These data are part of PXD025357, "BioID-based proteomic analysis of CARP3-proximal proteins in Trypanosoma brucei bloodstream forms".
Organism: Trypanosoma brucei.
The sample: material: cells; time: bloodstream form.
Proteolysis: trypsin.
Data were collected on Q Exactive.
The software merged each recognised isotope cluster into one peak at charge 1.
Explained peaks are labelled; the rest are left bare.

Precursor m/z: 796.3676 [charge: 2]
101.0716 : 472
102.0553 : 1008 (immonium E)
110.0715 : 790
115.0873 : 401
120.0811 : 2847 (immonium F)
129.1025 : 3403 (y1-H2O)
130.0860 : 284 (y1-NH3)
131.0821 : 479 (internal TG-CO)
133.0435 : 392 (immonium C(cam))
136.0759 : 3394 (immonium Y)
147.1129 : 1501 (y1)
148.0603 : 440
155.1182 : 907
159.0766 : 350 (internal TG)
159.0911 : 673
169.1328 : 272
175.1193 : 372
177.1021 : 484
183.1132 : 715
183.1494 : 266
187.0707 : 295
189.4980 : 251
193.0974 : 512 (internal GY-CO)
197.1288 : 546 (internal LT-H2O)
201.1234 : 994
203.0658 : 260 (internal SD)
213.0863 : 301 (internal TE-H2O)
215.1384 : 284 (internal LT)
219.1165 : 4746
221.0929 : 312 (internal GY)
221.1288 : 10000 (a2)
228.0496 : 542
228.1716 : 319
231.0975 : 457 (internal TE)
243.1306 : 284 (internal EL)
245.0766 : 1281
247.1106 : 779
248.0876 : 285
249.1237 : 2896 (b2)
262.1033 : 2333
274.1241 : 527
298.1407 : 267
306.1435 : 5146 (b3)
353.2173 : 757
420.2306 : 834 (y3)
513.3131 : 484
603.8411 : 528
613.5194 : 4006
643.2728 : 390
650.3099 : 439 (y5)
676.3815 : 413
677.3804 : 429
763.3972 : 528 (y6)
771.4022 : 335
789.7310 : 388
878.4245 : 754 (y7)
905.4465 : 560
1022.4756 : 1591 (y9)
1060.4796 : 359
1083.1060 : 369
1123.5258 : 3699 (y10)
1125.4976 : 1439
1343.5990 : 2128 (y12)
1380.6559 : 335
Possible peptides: {"TFGYTGSDLTELC[+57.0215]K": "99%"}
Formula: C69H106N16O25S
Calculated monoisotopic mass: 1590.7236 Da
Bond coverage: 9 of 13
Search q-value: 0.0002
From protein: AAA+ ATPase domain-containing protein (Tb05.28F8.390, Q57W41)
Residues: 283-296
Organism: Trypanosoma brucei
Residues the ladder does not order: T1-F2, G6-S7, T10-E11, L12-C13